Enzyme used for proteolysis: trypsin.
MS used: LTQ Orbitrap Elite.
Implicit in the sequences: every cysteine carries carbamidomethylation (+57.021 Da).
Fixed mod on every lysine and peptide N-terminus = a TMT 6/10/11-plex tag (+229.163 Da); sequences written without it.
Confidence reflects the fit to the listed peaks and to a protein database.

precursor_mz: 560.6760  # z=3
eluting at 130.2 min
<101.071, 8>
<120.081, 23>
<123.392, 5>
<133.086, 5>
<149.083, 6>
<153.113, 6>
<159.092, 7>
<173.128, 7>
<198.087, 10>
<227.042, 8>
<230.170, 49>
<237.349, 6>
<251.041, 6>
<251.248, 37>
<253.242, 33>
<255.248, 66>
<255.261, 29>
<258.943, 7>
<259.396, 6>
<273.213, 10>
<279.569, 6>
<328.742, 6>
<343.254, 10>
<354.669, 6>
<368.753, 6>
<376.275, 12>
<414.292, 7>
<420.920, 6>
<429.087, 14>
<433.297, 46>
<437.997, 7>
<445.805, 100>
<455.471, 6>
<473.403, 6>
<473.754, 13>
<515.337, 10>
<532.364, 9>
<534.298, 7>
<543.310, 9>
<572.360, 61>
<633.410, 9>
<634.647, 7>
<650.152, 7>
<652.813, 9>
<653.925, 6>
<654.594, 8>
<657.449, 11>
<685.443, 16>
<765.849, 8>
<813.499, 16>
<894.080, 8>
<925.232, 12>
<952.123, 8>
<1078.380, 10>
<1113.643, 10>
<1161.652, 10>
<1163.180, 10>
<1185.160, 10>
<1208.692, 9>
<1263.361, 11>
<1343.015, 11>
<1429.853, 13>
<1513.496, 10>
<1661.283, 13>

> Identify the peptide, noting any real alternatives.
AITGLQSFTVGK
Confidence: confident
Alternatives: n/a

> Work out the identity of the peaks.
* 101.071 = imm. Q
* 120.081 = imm. F
* 230.170 = whole tag
* 273.213 = a(1)
* 376.275 = y(1)
* 414.292 = b(2)
* 433.297 = y(2)
* 515.337 = b(3)
* 532.364 = y(3)
* 572.360 = b(4)
* 633.410 = y(4)
* 657.449 = a(5)
* 685.443 = b(5)
* 813.499 = b(6)

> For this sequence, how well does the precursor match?
+2.3 ppm, based on a calculated m/z of 560.6747.

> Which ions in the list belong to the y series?
y1, y2, y3 and y4.

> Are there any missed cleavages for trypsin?
Count: 0.

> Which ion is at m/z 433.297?
That's y(2) at m/z 433.297, in other words the last 2 residues (GK), charge 1+.